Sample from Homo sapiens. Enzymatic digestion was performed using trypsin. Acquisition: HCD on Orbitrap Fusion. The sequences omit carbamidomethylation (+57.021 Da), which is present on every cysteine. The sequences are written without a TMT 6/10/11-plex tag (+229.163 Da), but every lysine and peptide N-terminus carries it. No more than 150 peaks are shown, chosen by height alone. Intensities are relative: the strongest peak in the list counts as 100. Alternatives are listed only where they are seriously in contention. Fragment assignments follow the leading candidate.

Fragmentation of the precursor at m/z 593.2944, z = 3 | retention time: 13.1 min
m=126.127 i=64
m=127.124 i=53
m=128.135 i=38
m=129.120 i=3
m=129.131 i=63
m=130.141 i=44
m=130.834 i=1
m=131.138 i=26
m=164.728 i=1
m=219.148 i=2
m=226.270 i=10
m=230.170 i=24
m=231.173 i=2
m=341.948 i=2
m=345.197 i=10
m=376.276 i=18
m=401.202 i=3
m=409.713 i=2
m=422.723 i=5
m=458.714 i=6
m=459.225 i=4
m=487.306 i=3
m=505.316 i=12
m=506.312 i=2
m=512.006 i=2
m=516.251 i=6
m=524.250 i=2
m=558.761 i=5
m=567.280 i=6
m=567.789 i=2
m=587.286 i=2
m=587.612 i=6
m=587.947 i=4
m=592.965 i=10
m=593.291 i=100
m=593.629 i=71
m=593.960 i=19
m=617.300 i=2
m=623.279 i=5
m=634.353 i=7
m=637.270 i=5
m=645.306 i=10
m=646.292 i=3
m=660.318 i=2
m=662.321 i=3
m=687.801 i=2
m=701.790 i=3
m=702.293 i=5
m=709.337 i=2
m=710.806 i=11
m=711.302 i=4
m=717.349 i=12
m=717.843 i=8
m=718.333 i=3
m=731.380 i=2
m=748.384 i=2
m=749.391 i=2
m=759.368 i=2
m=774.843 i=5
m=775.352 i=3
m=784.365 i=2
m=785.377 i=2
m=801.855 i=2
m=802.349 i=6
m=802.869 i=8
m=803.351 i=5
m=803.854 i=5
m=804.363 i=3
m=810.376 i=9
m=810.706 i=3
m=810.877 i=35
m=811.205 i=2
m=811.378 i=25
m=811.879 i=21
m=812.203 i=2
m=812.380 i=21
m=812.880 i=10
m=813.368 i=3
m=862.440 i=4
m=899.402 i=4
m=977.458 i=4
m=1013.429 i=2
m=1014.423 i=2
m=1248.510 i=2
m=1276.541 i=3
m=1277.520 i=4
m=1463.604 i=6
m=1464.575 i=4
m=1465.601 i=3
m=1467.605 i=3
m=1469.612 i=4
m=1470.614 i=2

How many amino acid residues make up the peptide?
Residues: 11.

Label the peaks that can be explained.
126.127 is reporter ion, 127.124 is reporter ion, 128.135 is reporter ion, 129.131 is reporter ion, 130.141 is reporter ion, 131.138 is reporter ion, 230.170 is cleaved tag, 231.173 is cleaved tag M+1, 345.197 is b1, 376.276 is y1, 401.202 is b5 2+, 422.723 is y5-H2O 2+, 458.714 is b6 2+, 487.306 is y2-H2O, 505.316 is y2, 516.251 is b3, 567.280 is y7 2+, 587.286 is prec-H2O 3+, 587.612 is prec-NH3 3+, 587.947 is prec-NH3 3+ M+1, 593.291 is prec 3+, 593.629 is prec 3+ M+1, 593.960 is prec 3+ M+2, 617.300 is a4, 634.353 is y3, 637.270 is b9 2+, 645.306 is b4, 660.318 is y9 2+, 701.790 is b10 2+, 717.349 is y10 2+, 731.380 is y4-NH3, 748.384 is y4, 749.391 is y4 M+1, 784.365 is b5-NH3, 862.440 is y5, 899.402 is b6-NH3, 977.458 is y6, 1013.429 is b7-NH3

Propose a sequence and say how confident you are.
* DNGERDNNEEK, probability 0.99

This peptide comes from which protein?
WW domain-binding protein 11 (WBP11, Q9Y2W2), residues 292 to 302.

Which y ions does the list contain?
y1, y2, y3, y4, y5, y6, y7, y9 and y10.